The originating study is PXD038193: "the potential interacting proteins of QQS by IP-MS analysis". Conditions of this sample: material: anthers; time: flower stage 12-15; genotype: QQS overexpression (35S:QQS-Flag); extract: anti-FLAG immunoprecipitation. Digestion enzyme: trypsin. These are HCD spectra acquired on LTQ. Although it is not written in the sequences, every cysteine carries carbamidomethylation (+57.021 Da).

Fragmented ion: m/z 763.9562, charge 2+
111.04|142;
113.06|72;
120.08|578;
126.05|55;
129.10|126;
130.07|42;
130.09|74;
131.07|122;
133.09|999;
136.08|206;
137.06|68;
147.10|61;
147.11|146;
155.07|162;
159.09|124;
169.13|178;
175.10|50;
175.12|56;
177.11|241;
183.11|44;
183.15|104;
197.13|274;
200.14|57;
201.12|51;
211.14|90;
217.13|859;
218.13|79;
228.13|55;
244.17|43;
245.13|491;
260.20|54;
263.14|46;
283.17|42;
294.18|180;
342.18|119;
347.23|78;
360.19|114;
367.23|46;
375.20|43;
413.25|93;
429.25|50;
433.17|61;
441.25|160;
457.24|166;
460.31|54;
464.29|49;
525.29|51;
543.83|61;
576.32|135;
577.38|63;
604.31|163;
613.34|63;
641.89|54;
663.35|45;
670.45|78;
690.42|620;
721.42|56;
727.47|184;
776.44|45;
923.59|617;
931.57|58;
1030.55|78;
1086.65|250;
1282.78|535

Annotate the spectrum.
mz,ion
147.11,y1
260.20,y2
347.23,y3
460.31,y4
670.45,y6
727.47,y7
923.59,y9
1086.65,y10
543.83,y10 2+
1282.78,y12
641.89,y12 2+
690.42,y13 2+
245.13,b2
342.18,b3
441.25,b4
604.31,b5
129.10,y1-H2O
130.09,y1-NH3
217.13,a2
413.25,a4
576.32,a5
169.13,internal PV-CO
183.11,internal LS-H2O
183.15,internal PI-CO
197.13,internal PV
201.12,internal LS
211.14,internal PI
263.14,internal VY
294.18,internal PPV
360.19,internal PVY
367.23,internal VGPI
457.24,internal PPVY
464.29,internal PVGPI
120.08,immonium F
136.08,immonium Y

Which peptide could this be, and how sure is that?
FPPVYPVGPILSLK
Confidence: secure, 99%